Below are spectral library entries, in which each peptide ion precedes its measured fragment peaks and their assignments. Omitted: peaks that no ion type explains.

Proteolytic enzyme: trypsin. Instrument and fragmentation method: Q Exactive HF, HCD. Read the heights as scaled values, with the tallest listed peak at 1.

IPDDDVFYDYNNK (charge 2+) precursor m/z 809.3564
129.1024/0.26 y1-H2O
136.0763/0.11 immonium Y
147.1131/0.14 y1
183.1494/0.13 a2
185.0912/0.10 internal PD-CO
211.1441/0.10 b2
213.0870/0.29 internal PD
261.1556/0.33 y2
328.1126/0.36 internal PDD
375.1980/0.13 y3
441.2008/0.08 b4
443.1408/0.73 internal PDDD
538.2635/0.50 y4
542.2088/0.56 internal PDDDV
556.2267/0.09 b5
653.2907/0.35 y5
655.2952/0.12 b6
689.2806/0.29 internal PDDDVF
752.8170/1.00 y12++
816.3508/0.46 y6
963.4273/0.74 y7
1062.4852/0.25 y8
1080.4414/0.10 b9
1292.5481/0.13 y10
1407.5817/0.44 y11
1504.6257/0.24 y12
ID confidence: high

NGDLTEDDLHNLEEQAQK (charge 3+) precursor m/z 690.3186
110.0716/0.10 immonium H
129.1022/0.14 y1-H2O
130.0863/0.05 y1-NH3
144.0771/0.25 a2
147.1123/0.23 y1
155.0451/0.13 b2-NH3
172.0717/0.97 b2
203.1027/0.04 internal TE-CO
231.0973/0.05 internal TE
257.1613/0.05 y2-H2O
258.1445/0.14 y2-NH3
269.0870/0.16 b3-H2O
270.0728/0.29 b3-NH3
275.1717/0.12 y2
286.1395/0.04 internal GDL
287.0984/1.00 b3
346.2077/0.15 y3
383.1592/0.05 b4-NH3
400.1846/0.12 b4
461.1502/0.05 internal TEDD
474.2648/0.12 y4
548.7736/0.17 y9++
603.3101/0.18 y5
605.3143/0.16 y10++
662.8233/0.14 y11++
720.3449/0.19 y12++
732.3511/0.15 y6
775.8583/0.11 y13-H2O++
776.3555/0.11 y13-NH3++
784.8649/0.38 y13++
826.3849/0.06 y14-H2O++
835.3874/0.80 y14++
845.4439/0.20 y7
883.4217/0.05 y15-NH3++
891.9289/0.32 y15++
949.4382/0.13 y16++
959.4791/0.33 y8
977.9512/0.06 y17++
1096.5338/0.20 y9
1209.6290/0.04 y10
ID confidence: high